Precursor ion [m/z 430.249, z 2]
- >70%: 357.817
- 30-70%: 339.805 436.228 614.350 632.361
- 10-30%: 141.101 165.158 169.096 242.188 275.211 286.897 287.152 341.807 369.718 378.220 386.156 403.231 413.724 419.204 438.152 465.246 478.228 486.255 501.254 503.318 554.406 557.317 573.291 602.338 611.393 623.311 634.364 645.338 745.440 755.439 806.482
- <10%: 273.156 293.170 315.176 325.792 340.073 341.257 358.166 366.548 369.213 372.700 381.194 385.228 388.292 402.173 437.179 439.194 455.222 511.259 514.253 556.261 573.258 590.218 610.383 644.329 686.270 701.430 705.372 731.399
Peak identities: 632.36 y5 | 614.35 y5-H2O | 503.32 y4 | 275.21 y2 | 745.44 y6 | 388.29 y3
Candidate peptides:
* NLEDIKK (98%)
Mods: none
Elemental formula: C37H66N10O13
Calculated mass: 858.4811 Da
Explained intensity: 18%
Backbone bonds with an ion: 5 of 6
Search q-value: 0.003
Measured neutral mass: 858.483 Da
Stretches of unproven order: none

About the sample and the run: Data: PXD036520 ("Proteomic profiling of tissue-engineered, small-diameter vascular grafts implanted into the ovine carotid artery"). Biological source: Ovis aries. The proteins were cleaved with trypsin. Acquisition was done on timsTOF Pro.